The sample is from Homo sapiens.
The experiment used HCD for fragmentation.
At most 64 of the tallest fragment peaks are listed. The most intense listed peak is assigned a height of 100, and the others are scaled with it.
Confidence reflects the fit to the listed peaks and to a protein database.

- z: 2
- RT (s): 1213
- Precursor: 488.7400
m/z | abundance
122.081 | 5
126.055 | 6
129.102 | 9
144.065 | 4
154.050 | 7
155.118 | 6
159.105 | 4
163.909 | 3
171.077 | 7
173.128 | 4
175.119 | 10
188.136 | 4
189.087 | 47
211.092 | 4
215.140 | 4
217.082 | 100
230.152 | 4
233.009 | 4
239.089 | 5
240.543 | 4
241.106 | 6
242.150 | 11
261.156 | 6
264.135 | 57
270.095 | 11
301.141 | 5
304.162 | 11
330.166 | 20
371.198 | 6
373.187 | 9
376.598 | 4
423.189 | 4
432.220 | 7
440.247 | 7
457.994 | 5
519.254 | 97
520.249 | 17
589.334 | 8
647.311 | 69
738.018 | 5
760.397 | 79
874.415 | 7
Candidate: SELQSQER
P(correct): 0.99
Molecular formula: C38H65N13O17 | Calculated monoisotopic mass: 975.4621 Da | Intensity explained: 65% | Cleavages seen: 6 of 7 | From protein: Tyrosine-protein phosphatase non-receptor type 12 (PTPN12, Q05209) | Species: Homo sapiens | Residues whose order the peaks leave open: S1-E2
Identified fragments:
* 175.119 = y1
* 304.162 = y2
* 432.220 = y3
* 519.254 = y4
* 647.311 = y5
* 760.397 = y6
* 217.082 = b2
* 330.166 = b3
* 189.087 = a2
* 242.150 = int. LQ